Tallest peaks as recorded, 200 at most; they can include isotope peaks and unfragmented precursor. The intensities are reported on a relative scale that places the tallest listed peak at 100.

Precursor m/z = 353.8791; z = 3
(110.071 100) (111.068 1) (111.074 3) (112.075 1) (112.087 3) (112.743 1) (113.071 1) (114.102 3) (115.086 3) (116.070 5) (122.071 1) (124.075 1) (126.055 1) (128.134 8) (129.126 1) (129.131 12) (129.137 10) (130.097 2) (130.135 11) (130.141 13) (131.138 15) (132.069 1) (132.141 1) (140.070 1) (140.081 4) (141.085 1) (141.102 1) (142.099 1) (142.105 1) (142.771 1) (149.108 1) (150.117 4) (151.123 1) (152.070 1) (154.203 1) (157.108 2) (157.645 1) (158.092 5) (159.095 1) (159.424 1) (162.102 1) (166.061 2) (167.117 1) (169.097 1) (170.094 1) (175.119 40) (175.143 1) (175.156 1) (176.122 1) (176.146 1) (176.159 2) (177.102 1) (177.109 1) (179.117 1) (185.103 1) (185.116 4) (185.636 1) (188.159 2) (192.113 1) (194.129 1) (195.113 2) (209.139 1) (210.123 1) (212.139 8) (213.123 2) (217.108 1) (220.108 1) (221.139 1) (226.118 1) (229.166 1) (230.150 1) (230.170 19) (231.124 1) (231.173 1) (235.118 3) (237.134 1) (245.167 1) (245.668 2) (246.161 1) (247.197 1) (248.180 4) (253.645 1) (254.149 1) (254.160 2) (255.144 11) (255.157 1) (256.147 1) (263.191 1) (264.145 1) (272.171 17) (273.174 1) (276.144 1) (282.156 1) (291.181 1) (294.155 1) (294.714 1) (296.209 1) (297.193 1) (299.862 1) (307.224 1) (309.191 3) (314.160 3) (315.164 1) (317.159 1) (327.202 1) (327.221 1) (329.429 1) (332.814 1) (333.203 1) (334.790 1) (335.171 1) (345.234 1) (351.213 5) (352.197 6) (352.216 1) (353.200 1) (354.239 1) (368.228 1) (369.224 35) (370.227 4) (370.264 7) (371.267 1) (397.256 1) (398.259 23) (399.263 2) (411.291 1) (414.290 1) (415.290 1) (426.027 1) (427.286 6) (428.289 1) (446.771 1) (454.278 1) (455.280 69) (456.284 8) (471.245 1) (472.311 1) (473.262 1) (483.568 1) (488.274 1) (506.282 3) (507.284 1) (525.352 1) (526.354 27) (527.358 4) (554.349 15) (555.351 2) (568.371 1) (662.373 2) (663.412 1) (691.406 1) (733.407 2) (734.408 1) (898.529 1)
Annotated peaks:
110.071	imm. H
111.074	imm. H M+1
112.087	imm. R-NH3
128.134	reporter
129.126	reporter
129.131	reporter
129.137	reporter
130.135	reporter
130.141	reporter
131.138	reporter
132.141	reporter M+1
157.108	y1-H2O+
158.092	y1-NH3+
159.095	y1-NH3+ M+1
167.117	int(PP-CO)
175.119	y1+
176.122	y1+ M+1
185.116	y3++
195.113	int(PP)
209.139	int(VH-CO)
230.170	tag ion
231.173	tag ion M+1
235.118	int(HP)
237.134	int(VH)
253.645	y4++
254.149	y4++ M+1
254.160	y2-H2O+
255.144	y2-NH3+
256.147	y2-NH3+ M+1
272.171	y2+
273.174	y2+ M+1
294.155	int(GVH)
327.221	b1+
351.213	y3-H2O+
352.197	y3-NH3+
352.216	y3-H2O+ M+1
353.200	y3-NH3+ M+1
369.224	y3+
370.227	y3+ M+1
370.264	a2+
371.267	a2+ M+1
398.259	b2+
399.263	b2+ M+1
427.286	a3+
428.289	a3+ M+1
455.280	b3+
456.284	b3+ M+1
488.274	y4-H2O+
506.282	y4+
507.284	y4+ M+1
526.354	a4+
527.358	a4+ M+1
554.349	b4+
555.351	b4+ M+1
662.373	y6+
663.412	a5+
691.406	b5+
733.407	y7+
734.408	y7+ M+1
Best candidate: [TMT6plex]-PAGVHPPR
Estimated confidence: 99%
Mods: a TMT 6/10/11-plex tag on the N-terminus
Monoisotopic mass: 1058.6188 Da
Backbone bonds with an ion: 7 of 7
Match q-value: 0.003
Protein match: RNA cytosine C(5)-methyltransferase NSUN2 (NSUN2, Q08J23)
Species: Homo sapiens
Precursor neutral mass: 1058.615 Da

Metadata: organism=Homo sapiens. Proteins were proteolysed with trypsin. Spectra from Q Exactive.